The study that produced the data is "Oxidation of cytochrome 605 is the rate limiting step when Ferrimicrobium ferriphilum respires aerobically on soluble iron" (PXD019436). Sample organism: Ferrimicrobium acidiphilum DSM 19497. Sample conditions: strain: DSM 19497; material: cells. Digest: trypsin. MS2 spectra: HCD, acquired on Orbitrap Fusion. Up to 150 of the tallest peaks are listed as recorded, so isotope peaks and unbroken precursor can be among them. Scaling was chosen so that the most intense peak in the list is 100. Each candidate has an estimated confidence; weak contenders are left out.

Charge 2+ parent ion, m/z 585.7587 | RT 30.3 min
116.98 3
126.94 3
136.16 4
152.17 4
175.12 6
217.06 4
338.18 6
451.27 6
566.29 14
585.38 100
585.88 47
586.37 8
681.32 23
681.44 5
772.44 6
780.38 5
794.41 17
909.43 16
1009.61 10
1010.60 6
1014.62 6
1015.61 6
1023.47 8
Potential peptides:
1. M(ox)NDLDDLYR (99%)
Molecular formula: C48H75N13O19S
Share of listed intensity explained: 31%
Cleavages seen: 8 of 8
Organism: Ferrimicrobium acidiphilum
Precursor neutral mass: 1169.503 Da
What each peak is: 175.12 y1, 338.18 y2, 451.27 y3, 566.29 y4, 681.32 y5, 794.41 y6, 909.43 y7, 1023.47 y8